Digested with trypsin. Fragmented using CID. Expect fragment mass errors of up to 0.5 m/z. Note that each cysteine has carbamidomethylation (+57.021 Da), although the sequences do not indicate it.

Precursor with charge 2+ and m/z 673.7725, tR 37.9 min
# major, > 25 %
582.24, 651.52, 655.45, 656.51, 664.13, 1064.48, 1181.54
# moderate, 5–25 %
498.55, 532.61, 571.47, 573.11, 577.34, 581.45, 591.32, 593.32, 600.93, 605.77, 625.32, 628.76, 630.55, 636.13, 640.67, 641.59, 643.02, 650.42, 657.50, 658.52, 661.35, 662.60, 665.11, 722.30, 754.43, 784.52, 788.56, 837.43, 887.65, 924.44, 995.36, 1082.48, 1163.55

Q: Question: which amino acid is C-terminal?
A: Phenylalanine, F.

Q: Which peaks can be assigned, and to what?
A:
b5: 593.32
y6: 625.32
b6: 722.30
y7: 754.43
b7: 837.43
b8: 924.44
b9: 995.36
b10-H2O: 1064.48
b10: 1082.48
b11-H2O: 1163.55
b11: 1181.54

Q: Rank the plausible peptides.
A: FDSNEEDSASVF, near certain, 99%

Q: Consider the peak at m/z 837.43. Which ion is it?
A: The peak at m/z 837.43 belongs to b7, i.e. the first 7 residues (FDSNEED), charge 1+.

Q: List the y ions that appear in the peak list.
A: y6 and y7.

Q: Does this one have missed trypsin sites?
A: Missed cleavages: none.